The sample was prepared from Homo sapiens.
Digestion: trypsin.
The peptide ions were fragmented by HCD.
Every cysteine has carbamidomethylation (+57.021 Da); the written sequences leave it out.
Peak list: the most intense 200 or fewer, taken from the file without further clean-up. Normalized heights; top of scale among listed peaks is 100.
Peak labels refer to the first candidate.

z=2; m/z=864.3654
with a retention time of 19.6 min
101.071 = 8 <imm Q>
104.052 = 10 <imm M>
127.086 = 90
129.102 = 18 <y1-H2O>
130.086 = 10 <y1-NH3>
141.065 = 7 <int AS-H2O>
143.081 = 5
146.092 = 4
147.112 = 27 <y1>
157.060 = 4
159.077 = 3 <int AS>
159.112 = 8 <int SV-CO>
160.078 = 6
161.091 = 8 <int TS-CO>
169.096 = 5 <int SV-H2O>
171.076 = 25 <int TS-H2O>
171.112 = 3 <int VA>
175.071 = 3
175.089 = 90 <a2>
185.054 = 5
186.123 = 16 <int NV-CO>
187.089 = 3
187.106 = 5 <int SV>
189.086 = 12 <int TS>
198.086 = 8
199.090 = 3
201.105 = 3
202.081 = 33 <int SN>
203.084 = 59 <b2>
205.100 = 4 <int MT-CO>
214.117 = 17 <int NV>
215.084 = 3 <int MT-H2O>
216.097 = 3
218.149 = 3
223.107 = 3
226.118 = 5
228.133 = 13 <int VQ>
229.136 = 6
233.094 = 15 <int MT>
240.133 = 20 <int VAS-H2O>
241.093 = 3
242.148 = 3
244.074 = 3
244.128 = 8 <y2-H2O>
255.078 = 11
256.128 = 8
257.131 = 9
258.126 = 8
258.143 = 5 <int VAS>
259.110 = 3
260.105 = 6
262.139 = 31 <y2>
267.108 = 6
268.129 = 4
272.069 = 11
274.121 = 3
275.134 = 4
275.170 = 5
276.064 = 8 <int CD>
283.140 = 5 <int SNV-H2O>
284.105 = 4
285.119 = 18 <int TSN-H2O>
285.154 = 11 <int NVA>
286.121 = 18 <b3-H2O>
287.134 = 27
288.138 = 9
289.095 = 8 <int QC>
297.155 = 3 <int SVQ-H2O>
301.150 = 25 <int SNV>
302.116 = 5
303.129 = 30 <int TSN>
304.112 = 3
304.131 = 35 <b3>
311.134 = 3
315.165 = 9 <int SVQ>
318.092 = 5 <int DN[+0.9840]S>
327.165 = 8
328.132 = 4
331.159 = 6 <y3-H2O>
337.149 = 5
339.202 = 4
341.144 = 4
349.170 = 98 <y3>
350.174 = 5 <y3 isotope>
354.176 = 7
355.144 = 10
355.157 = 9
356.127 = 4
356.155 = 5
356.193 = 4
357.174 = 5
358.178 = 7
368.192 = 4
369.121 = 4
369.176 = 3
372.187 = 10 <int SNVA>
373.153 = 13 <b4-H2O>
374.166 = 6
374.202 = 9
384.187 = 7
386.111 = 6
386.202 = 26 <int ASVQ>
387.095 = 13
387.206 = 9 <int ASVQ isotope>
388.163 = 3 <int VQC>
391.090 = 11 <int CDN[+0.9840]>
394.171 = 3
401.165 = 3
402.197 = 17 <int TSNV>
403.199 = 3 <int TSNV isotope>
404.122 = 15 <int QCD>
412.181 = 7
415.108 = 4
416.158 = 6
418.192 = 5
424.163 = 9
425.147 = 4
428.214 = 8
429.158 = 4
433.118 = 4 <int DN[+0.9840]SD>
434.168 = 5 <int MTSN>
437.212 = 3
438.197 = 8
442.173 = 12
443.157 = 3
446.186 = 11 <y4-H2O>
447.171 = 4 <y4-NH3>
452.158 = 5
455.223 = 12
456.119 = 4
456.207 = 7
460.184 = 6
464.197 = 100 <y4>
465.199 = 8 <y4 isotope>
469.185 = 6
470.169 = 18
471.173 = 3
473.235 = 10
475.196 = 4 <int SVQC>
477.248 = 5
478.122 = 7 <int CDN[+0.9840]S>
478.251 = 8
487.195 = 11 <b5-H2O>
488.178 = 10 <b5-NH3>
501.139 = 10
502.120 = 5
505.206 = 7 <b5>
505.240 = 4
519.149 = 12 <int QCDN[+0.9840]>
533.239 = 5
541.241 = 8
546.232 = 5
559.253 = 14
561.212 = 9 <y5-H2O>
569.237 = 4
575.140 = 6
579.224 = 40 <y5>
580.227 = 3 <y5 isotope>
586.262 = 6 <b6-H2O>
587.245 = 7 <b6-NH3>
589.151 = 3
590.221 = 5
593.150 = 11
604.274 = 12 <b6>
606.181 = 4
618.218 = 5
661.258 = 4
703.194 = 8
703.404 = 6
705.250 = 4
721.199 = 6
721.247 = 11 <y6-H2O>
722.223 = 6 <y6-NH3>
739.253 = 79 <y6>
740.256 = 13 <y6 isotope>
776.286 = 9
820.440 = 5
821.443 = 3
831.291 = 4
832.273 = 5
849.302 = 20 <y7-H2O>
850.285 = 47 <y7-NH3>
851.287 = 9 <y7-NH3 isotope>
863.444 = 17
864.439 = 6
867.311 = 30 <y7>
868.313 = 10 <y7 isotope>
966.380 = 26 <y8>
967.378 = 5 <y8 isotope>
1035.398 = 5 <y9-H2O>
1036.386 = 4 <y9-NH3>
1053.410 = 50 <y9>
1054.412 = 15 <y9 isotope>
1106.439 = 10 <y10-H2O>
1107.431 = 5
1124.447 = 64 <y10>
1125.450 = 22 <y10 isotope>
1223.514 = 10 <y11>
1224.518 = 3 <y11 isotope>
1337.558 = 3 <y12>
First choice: AMTSNVASVQCDN[+0.9840]SDK (99%)
Formula: C66H110N20O30S2
Calculated mass: 1726.7138 Da
Error: +1.4 ppm
Share of listed intensity explained: 67%
Bonds covered: 14 of 15
Stretches of unproven order: A1-M2